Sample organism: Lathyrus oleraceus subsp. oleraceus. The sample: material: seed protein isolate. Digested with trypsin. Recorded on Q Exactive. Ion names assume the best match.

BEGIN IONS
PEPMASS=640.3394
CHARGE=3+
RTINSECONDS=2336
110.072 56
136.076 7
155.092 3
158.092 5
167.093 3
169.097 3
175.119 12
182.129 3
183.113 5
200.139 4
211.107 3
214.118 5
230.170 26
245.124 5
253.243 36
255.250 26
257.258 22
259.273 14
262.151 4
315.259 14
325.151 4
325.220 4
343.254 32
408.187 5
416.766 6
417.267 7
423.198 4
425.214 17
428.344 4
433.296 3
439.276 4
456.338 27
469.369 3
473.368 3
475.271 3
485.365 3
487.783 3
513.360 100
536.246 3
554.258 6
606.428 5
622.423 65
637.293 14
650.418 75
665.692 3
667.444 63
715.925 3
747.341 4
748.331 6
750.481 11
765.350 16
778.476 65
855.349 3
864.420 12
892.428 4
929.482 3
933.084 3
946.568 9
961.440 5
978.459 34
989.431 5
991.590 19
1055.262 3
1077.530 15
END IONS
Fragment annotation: imm. H 110.072, imm. Y 136.076, y1-NH3 158.092, y1 175.119, int(VN) 214.118, intact tag 230.170, y2-NH3 245.124, y2 262.151, a1 315.259, b1 343.254, y3-NH3 408.187, y3 425.214, a2 428.344, b6++ 439.276, b2 456.338, a3 485.365, b7-NH3++ 487.783, b3 513.360, y4-H2O 536.246, y4 554.258, a4 622.423, y5-CH4SO 637.293, b4 650.418, a5 750.481, y6-CH4SO 765.350, b5 778.476, y7-CH4SO 864.420, y8-CH4SO 978.459, b7 991.590, y9-CH4SO 1077.530
Best match: (tmt)-LIGHQVNVQM(ox)EYSR (high, 99%)
Modified residues: a TMT 6/10/11-plex tag on the N-terminus and oxidation on M10 | Chemical formula: C80[13C]4H136N23[15N]O25S | Mass error: +1.6 ppm | Backbone bonds with an ion: 11 of 13 | Residues the ladder does not order: V8-M10